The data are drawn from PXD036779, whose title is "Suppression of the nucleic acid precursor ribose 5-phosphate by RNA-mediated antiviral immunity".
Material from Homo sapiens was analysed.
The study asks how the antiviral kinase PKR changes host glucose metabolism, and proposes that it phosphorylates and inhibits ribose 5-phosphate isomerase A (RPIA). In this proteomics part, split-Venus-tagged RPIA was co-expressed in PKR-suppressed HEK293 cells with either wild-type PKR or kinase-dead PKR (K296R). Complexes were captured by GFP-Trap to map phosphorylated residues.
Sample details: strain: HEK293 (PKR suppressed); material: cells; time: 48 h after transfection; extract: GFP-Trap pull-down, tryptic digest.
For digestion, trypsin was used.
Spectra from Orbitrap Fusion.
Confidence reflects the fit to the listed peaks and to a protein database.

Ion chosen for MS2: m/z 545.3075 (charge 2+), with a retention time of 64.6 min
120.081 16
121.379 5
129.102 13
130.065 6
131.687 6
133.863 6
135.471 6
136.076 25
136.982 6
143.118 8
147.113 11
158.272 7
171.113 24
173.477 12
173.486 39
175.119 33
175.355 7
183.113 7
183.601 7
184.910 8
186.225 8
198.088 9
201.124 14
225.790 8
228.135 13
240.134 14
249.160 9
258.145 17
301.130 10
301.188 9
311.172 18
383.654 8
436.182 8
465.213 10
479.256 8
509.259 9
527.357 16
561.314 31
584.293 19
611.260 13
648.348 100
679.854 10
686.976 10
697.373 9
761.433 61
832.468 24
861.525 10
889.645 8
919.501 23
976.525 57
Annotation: [(143.118, "a2"), (171.113, "b2"), (175.119, "y1"), (183.113, "int. LS-H2O"), (201.124, "int. LS"), (240.134, "b3-H2O"), (258.145, "b3"), (311.172, "b4-H2O"), (561.314, "y4"), (648.348, "y5"), (697.373, "b7-H2O"), (761.433, "y6"), (832.468, "y7"), (919.501, "y8"), (976.525, "y9")]
Candidate sequences:
- LGSALSWSIR - near certain, 99%
Modified residues: none
Calculated mass: 1088.5978 Da
Precursor error: +2.4 ppm
Bond coverage: 7 of 9
Precursor neutral mass: 1088.600 Da
Order not fixed by the main ion series: W7-I9